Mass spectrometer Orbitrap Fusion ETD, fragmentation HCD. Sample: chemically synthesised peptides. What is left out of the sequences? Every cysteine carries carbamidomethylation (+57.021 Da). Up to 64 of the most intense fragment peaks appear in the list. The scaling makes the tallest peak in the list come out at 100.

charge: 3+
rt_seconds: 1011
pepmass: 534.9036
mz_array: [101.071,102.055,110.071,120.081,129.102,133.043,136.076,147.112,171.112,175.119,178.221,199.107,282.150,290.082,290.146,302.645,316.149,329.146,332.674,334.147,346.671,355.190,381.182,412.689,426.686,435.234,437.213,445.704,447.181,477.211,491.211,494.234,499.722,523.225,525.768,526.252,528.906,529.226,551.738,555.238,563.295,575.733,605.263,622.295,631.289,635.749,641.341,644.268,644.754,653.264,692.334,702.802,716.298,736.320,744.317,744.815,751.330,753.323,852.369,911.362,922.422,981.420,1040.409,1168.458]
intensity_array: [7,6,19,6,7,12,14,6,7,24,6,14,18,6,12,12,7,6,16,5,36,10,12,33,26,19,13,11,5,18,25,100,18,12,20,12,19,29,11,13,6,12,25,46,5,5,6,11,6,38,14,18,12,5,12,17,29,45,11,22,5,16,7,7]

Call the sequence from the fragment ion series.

Precursor at m/z 534.9036 and 3+, hence neutral mass 1601.689 Da.

y series, read from the C-terminus, starting from water plus a proton (19.018):
y1 175.119: +156.101 = R
y2 290.146: +115.027 = D
y3 437.213: +147.067 = F
y4 494.234: +57.021 = G
y5 622.295: +128.061 = Q
y6 751.330: +129.035 = E
y7 911.362: +160.032 = C(+57.02)
y8 1040.409: +129.047 = E
y9 1168.458: +128.049 = Q
Gap from the last y ion to MH+: 434.24 = an open gap

Start at 1.007 (a proton) and follow the b series from the N-terminus:
b2 199.107: +198.100 = tentatively P + T, order unknown
b4 435.234: +236.127 = tentatively H + V, order unknown
b5 563.295: +128.061 = Q
b6 692.334: +129.039 = E
b7 852.369: +160.035 = C(+57.02)
b8 981.420: +129.051 = E

Result: {198.100}{236.127}QECEQGFDR, incomplete where a mass is shown.

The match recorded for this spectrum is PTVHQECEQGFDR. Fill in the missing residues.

PT weighs 198.100, for the gap of 198.100.
VH weighs 236.127, for the gap of 236.127.
Total: 1601.689 Da calculated, 1601.689 Da from the precursor.

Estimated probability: 99%
Interpreted peaks: 101.071 = imm. Q, 102.055 = imm. E, 110.071 = imm. H, 120.081 = imm. F, 133.043 = imm. C(cam), 171.112 = a2, 175.119 = y1, 199.107 = b2, 282.150 = b5²⁺, 290.082 = int. EC, 290.146 = y2, 302.645 = y5-H2O²⁺, 346.671 = b6²⁺, 426.686 = b7²⁺, 435.234 = b4, 437.213 = y3, 447.181 = y7-H2O²⁺, 477.211 = y4-NH3, 491.211 = b8²⁺, 494.234 = y4, 528.906 = precursor-H2O³⁺, 529.226 = precursor-NH3³⁺, 555.238 = b9²⁺, 563.295 = b5, 575.733 = y9-H2O²⁺, 605.263 = y5-NH3, 622.295 = y5, 644.268 = y10-H2O²⁺, 644.754 = y10-NH3²⁺, 653.264 = y10²⁺, 692.334 = b6, 702.802 = y11²⁺, 744.317 = y12-H2O²⁺, 744.815 = y12-NH3²⁺, 751.330 = y6, 753.323 = y12²⁺, 852.369 = b7, 911.362 = y7, 981.420 = b8, 1040.409 = y8, 1168.458 = y9